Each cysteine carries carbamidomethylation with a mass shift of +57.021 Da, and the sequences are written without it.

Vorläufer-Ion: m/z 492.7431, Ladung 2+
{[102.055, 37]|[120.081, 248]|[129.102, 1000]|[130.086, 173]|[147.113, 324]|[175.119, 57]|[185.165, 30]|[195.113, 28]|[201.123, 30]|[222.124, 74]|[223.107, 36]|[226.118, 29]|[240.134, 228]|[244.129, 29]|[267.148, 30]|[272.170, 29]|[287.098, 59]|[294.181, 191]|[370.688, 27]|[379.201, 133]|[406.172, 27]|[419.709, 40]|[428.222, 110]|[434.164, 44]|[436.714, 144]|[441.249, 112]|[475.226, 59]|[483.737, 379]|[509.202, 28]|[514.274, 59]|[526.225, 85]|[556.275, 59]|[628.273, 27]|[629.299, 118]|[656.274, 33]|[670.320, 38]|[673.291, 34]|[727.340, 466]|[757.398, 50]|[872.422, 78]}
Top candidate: EKGNDFFK
P(correct): 99%
Competing matches: -
Mods: none
Elemental formula: C45H65N11O14
Theoretical neutral mass: 983.4712 Da
Mass error: +0.4 ppm
Explained intensity: 76%
Bond coverage: 7 of 7
Organism: Marchantia polymorpha
Measured neutral mass: 983.472 Da
Residues the ladder does not order: none
Ion assignments: 147.113 [y1] | 294.181 [y2] | 441.249 [y3] | 556.275 [y4] | 670.320 [y5] | 727.340 [y6] | 428.222 [y7^2] | 129.102 [y1-H2O] | 130.086 [y1-NH3] | 419.709 [y7-NH3^2] | 240.134 [b2-H2O] | 526.225 [b5-H2O] | 673.291 [b6-H2O] | 102.055 [a1] | 483.737 [precursor-H2O^2] | 287.098 [int. GND] | 434.164 [int. GNDF] | 120.081 [imm F]

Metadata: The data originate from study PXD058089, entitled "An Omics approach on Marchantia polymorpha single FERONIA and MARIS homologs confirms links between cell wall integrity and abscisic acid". Source organism: Marchantia polymorpha. Protease for the digest: trypsin. Data were collected with HCD fragmentation on Q Exactive Plus.